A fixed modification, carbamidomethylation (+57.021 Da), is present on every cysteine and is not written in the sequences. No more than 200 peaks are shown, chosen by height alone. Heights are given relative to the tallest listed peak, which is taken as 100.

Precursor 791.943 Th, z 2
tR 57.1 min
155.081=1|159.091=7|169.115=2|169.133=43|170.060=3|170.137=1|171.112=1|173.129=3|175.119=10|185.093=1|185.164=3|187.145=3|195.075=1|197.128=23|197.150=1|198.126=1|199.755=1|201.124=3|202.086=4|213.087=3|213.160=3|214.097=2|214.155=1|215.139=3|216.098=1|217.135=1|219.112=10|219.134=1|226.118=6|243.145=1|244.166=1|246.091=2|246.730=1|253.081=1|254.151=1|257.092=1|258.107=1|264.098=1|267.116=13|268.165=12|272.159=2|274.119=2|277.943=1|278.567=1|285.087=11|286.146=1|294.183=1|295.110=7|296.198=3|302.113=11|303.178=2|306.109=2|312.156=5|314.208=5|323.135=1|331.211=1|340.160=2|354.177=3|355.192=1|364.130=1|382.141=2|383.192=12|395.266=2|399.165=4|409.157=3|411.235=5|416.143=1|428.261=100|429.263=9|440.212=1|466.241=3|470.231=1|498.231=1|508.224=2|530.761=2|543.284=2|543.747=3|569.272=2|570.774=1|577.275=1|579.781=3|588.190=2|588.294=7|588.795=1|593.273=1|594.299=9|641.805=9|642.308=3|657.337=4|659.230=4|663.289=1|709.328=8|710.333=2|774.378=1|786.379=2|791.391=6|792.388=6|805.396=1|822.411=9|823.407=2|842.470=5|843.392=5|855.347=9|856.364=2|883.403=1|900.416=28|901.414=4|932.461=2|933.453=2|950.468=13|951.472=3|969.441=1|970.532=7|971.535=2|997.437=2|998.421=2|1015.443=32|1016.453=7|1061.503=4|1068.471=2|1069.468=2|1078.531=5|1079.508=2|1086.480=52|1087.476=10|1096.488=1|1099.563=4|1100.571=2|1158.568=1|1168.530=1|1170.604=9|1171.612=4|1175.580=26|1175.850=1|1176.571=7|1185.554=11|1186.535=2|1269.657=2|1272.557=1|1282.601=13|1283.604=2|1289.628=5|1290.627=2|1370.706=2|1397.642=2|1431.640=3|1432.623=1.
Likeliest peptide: LVTVAEGAPLEEAKR
Reliability: 0.90
Modified residues: none
Elemental formula: C69H119N19O23
Intensity explained: 8%
Bonds covered: 7 of 14
Protein: Inosine-5'-monophosphate dehydrogenase (guaB, Q1LND2)
Peak assignments: y1 = 175.119; y7 = 842.470; y9 = 970.532; y10 = 1099.563; y11 = 1170.604; y12 = 1269.657; y13 = 1370.706; b2 = 213.160; b3 = 314.208; b3-H2O = 296.198; b4-H2O = 395.266; a2 = 185.164; y9 isotope = 971.535; y10 isotope = 1100.571; y11 isotope = 1171.612

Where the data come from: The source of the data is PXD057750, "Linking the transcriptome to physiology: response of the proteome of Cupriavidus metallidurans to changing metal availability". Species of origin: Cupriavidus metallidurans CH34. Sample details: medium: Tris-buffered mineral salt medium with sodium gluconate. Digestion protease: trypsin. How were the spectra acquired? On Orbitrap Exploris 480, using HCD.